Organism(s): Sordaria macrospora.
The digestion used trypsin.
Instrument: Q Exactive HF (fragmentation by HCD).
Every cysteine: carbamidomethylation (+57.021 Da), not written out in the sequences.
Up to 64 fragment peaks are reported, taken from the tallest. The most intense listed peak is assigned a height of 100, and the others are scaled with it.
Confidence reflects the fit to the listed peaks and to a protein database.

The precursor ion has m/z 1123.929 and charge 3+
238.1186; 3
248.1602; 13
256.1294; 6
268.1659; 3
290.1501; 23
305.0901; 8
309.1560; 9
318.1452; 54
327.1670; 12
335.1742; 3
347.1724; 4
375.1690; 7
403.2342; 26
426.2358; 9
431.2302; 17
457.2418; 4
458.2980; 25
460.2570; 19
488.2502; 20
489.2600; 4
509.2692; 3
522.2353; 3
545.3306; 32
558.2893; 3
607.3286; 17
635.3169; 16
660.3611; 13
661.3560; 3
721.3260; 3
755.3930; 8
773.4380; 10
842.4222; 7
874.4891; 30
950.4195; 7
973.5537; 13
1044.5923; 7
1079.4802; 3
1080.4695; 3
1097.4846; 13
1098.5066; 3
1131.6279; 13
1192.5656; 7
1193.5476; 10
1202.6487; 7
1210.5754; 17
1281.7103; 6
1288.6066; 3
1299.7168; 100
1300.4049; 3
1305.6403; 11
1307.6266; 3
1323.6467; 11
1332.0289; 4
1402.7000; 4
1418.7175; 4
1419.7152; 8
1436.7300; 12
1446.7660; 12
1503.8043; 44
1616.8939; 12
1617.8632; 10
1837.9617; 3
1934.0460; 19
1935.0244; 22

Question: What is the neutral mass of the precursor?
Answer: (m/z − 1.00728) × 3 = 3368.765 Da.

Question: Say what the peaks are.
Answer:
- y2+, 248.1602
- y4+, 458.2980
- y5+, 545.3306
- y6+, 660.3611
- y7+, 773.4380
- y8+, 874.4891
- y9+, 973.5537
- y10+, 1044.5923
- y11+, 1131.6279
- y12+, 1202.6487
- y13+, 1299.7168
- y14+, 1446.7660
- y15+, 1503.8043
- y16+, 1616.8939
- y19+, 1934.0460
- b5+, 457.2418
- b6+, 558.2893
- b9+, 950.4195
- b10+, 1097.4846
- b11+, 1210.5754
- b12+, 1323.6467
- b13+, 1436.7300
- y13-H2O+, 1281.7103
- b10-H2O+, 1079.4802
- b10-NH3+, 1080.4695
- b11-H2O+, 1192.5656
- b11-NH3+, 1193.5476
- b12-H2O+, 1305.6403
- b13-H2O+, 1418.7175
- b13-NH3+, 1419.7152
- internal-PAS-H2O, 238.1186
- internal-PAS, 256.1294
- internal-LPG, 268.1659
- internal-PGY, 318.1452
- internal-PASA, 327.1670
- internal-PASAV, 426.2358
- internal-LPGY, 431.2302
- internal-PGYIG, 488.2502
- internal-PGYIGF, 635.3169

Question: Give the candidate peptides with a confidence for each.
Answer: TQGGLTYNDFLLLPGYIGFPASAVTLDSPITK
Probability: 99%

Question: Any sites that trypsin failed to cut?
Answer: Zero.

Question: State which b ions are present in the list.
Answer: b5, b6, b9, b10, b11, b12 and b13.

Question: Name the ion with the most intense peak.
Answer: m/z 1299.7168 is labelled y13+, which refers to the last 13 residues (PASAVTLDSPITK), charge 1+.

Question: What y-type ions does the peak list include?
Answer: y2, y4, y5, y6, y7, y8, y9, y10, y11, y12, y13, y14, y15, y16 and y19.